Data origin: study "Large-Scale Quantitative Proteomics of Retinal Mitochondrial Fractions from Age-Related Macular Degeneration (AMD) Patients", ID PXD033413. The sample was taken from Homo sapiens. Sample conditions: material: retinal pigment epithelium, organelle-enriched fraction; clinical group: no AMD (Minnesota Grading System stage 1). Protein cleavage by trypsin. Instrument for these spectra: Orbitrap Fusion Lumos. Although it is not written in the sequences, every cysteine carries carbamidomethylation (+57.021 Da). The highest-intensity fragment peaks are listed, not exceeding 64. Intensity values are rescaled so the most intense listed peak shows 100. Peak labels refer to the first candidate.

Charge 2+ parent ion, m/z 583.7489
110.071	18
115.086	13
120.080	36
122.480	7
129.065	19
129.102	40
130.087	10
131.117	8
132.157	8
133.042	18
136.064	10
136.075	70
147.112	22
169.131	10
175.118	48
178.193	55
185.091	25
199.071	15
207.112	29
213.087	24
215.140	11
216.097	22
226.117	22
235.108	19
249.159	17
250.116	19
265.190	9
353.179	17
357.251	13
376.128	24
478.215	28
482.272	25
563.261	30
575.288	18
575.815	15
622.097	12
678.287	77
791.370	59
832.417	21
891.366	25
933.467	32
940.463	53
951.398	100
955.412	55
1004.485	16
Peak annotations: y1 (175.12); y4 (563.26); y5 (678.29); y6 (791.37); y7 (951.40); b2 (216.10); b3 (376.13); b2-NH3 (199.07); immonium C(cam) (133.04)
Rank 1: TNCLDCLDR [99%]
Modifications: only the fixed ones; Molecular formula: C44H75N15O18S2; Matched intensity: 32%; Cleavages seen: 5 of 8; Protein: Synaptojanin-1 (SYNJ1, O43426); Residues: 381-389; Species: Homo sapiens